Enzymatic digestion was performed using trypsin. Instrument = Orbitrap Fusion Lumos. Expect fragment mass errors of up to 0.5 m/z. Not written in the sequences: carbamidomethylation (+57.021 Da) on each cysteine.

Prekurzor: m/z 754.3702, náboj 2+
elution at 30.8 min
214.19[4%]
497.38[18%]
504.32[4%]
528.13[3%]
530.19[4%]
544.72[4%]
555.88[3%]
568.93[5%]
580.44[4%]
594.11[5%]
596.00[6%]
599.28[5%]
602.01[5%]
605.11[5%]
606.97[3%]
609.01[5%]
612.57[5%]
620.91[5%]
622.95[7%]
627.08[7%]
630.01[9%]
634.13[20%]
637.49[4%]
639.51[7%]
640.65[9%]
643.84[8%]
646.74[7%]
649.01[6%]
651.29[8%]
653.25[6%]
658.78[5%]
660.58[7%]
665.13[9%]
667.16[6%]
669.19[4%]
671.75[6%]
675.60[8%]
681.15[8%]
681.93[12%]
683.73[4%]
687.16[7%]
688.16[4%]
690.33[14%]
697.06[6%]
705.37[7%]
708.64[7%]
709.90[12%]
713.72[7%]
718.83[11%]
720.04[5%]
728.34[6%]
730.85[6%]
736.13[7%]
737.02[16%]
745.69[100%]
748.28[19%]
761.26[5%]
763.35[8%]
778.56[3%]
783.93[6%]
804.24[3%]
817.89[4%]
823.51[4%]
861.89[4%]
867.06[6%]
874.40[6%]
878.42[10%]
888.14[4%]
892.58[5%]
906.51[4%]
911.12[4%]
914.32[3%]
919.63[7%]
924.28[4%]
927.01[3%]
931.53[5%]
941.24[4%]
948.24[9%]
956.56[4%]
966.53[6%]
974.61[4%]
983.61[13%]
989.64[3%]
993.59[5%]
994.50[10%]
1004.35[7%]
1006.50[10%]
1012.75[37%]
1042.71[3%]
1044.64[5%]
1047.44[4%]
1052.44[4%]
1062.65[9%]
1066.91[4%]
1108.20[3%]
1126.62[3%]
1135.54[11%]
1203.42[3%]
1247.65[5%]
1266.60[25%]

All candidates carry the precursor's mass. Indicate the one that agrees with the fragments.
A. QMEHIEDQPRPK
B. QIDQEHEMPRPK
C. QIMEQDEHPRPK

C, QIMEQDEHPRPK. Matched b and y ions by option: 5 for A, 6 for B and 13 for C.

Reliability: secure, 99%
Annotation:
214.19 a2
497.38 y4
630.01 b5
634.13 y5 or y10²⁺
690.33 y11²⁺
728.34 b6-NH3
745.69 p-H2O²⁺
763.35 y6
874.40 b7
878.42 y7
994.50 b8-NH3
1006.50 y8
1135.54 y9
1266.60 y10